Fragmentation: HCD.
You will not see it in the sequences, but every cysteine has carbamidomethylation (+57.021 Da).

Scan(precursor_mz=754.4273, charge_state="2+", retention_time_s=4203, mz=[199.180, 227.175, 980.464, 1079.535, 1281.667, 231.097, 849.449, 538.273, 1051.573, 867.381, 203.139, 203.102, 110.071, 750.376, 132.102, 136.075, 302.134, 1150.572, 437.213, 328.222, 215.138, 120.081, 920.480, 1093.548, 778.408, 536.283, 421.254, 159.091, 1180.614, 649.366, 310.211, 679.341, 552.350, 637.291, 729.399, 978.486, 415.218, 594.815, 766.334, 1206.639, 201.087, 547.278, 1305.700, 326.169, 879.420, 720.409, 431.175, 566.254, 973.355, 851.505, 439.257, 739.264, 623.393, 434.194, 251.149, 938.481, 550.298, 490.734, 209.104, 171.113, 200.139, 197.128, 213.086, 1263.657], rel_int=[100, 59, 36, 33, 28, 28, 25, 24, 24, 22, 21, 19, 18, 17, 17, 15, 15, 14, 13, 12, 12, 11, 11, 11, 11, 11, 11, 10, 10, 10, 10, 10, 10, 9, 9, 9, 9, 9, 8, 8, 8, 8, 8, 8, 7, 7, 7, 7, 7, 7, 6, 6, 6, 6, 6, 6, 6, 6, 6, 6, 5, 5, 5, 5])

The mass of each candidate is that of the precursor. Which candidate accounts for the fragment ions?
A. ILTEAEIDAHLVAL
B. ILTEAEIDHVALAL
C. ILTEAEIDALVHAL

Choice A (ILTEAEIDAHLVAL). b and y ions that find a matching peak: 14 for A, 10 for B and 11 for C.

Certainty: 0.90
Fragment annotation: {"imm H": 110.07, "y1": 132.10, "internal-VA": 171.11, "internal-LT-H2O": 197.13, "a2": 199.18, "internal-EA": 201.09, "internal-TE-CO": 203.10, "y2": 203.14, "internal-AH": 209.10, "internal-TE-H2O": 213.09, "internal-LT": 215.14, "b2": 227.18, "internal-TE": 231.10, "internal-HL": 251.15, "internal-TEA": 302.13, "b3-H2O": 310.21, "b3": 328.22, "internal-LTEA": 415.22, "internal-AHLV": 421.25, "internal-TEAE": 431.18, "internal-IDAH": 437.21, "b4-H2O": 439.26, "b10-H2O^2+": 538.27, "b10^2+": 547.28, "y5": 552.35, "b11-H2O^2+": 594.82, "y6": 623.39, "y7-H2O": 720.41, "y8": 851.51, "b9-H2O": 938.48, "y10": 1051.57, "b10": 1093.55, "y11": 1180.61, "b11": 1206.64, "y12-H2O": 1263.66, "y12": 1281.67, "b12": 1305.70}